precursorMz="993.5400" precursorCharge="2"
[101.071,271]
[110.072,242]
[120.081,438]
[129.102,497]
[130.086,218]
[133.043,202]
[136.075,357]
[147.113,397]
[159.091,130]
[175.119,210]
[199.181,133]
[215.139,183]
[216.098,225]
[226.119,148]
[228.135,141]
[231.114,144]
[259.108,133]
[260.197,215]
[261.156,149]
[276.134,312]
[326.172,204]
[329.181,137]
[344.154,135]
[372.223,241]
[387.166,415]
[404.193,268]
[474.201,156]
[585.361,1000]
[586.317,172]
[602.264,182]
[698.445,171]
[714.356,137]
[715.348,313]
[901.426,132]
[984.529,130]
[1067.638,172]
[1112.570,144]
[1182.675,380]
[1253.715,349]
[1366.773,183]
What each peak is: 147.113 = y1 +K | 260.197 = y2 +L | 585.361 = y5 +PDI | 698.445 = y6 +L | 1067.638 = y9 +LQQ | 1182.675 = y10 +D | 1253.715 = y11 +A | 276.134 = b2 +QF | 404.193 = b3 +Q | 129.102 = y1-18 | 130.086 = y1-17 | 259.108 = b2-17 | 387.166 = b3-17 | 474.201 = b4-17 | 714.356 = b6-18 | 715.348 = b6-17 | 101.071 = a1 | 984.529 = precursor-17^2 | 216.098 = internal QS | 326.172 = internal LPD | 329.181 = internal SQL | 344.154 = internal QSQ | 120.081 = imm(F)
Peptide matches:
#1 QFQSQLADLQQLPDILK at M+1 [very likely]
Formula: C89H145N23O28
Theoretical neutral mass: 1984.0629 Da
Matched intensity: 68%
Backbone bonds with an ion: 9 of 16
From protein: Outer dense fiber protein 2 (ODF2, Q5BJF6)
Residues: 588-604
Protein's organism: Homo sapiens
Measured neutral mass: 1985.065 Da (M+1 peak)

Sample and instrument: Source species: Homo sapiens. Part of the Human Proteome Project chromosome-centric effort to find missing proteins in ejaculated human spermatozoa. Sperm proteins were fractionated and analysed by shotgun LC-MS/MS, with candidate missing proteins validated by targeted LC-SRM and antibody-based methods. Sample details: material: ejaculated spermatozoa. Enzymatic digestion was performed using trypsin. Ion dissociation was performed by HCD.